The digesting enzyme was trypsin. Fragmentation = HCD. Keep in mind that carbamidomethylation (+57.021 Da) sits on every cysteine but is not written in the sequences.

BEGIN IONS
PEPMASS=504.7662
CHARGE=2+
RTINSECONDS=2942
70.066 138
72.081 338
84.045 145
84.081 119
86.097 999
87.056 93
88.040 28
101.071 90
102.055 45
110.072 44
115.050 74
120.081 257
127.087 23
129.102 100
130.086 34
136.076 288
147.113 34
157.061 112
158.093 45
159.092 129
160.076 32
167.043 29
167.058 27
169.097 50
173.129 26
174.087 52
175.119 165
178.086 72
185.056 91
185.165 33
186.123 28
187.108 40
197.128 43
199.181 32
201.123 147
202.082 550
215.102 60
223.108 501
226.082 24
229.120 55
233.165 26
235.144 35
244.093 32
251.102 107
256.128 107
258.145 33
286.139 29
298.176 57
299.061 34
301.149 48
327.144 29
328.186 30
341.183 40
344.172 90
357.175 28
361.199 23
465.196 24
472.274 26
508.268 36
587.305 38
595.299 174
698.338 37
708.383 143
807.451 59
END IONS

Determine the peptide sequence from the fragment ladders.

Neutral mass 1007.518 Da (precursor m/z 504.7662, 2+).

Reading the y ions from the C-terminus, with water plus a proton (19.018) as the start:
y1 175.119: +156.101 = R
y2 361.199: +186.080 = W
y3 508.268: +147.069 = F
y4 595.299: +87.031 = S
y5 708.383: +113.084 = L/I
y6 807.451: +99.068 = V
From the last y ion to the intact peptide (MH+): 201.07 = a gap that could be N + S

The b ladder begins at 1.007 (a proton) and is read from the N-terminus:
b2 202.082: +201.075 = a gap that could be N + S
b3 301.149: +99.067 = V

These steps get as far as (201.075 Da)VLSFWR, leaving the gaps open. Read L as L or I.

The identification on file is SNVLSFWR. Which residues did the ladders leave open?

201.075 = SN (calculated 201.075)
Total: 1007.519 Da calculated, 1007.518 Da from the precursor.

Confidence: 99%
Assigned peaks: 72.081 [imm. V], 86.097 [imm. L/I], 87.056 [imm. N], 120.081 [imm. F], 158.093 [y1-NH3], 159.092 [imm. W], 173.129 [int(LS-CO)], 174.087 [a2], 175.119 [y1], 185.056 [b2-NH3], 201.123 [int(LS)], 202.082 [b2], 301.149 [b3], 344.172 [y2-NH3], 361.199 [y2], 508.268 [y3], 595.299 [y4], 708.383 [y5], 807.451 [y6]